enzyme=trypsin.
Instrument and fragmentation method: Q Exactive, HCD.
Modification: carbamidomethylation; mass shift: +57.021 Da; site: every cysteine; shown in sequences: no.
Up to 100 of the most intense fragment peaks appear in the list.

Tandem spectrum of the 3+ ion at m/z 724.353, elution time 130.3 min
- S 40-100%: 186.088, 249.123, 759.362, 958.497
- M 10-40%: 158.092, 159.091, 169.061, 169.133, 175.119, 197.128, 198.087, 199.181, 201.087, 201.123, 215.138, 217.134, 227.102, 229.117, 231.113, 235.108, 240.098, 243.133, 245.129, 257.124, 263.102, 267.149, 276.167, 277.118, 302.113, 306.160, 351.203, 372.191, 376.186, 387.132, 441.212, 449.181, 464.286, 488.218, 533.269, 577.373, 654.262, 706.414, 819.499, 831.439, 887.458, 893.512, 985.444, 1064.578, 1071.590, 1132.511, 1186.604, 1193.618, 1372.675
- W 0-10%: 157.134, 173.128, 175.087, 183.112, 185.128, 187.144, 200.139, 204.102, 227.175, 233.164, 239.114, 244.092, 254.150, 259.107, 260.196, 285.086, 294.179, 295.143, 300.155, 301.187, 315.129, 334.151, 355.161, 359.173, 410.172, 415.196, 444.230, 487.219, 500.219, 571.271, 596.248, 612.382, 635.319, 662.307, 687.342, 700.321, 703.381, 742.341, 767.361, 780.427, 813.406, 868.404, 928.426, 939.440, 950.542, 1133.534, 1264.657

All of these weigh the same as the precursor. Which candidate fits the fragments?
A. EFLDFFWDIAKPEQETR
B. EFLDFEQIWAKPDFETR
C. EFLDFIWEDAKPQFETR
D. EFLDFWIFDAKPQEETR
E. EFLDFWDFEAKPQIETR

Choice A (EFLDFFWDIAKPEQETR). Counting the matched b and y ions gives 13 for A, 4 for B, 3 for C, 8 for D and 4 for E.

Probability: 99%
Fragment matches: 158.09 y1-NH3; 159.09 imm. W; 175.12 y1; 249.12 a2; 259.11 b2-H2O; 276.17 y2; 277.12 b2; 300.16 int DIA; 355.16 int PEQ; 372.19 b3-H2O; 376.19 int FLD; 410.17 int DFF; 415.20 int WDI; 444.23 y7^2; 449.18 int FWD; 487.22 b4-H2O; 533.27 y4; 596.25 int DFFW; 662.31 y5; 742.34 y6-NH3; 759.36 y6; 887.46 y7; 939.44 b15-H2O^2; 958.50 y8; 985.44 b7; 1071.59 y9; 1186.60 y10; 1372.68 y11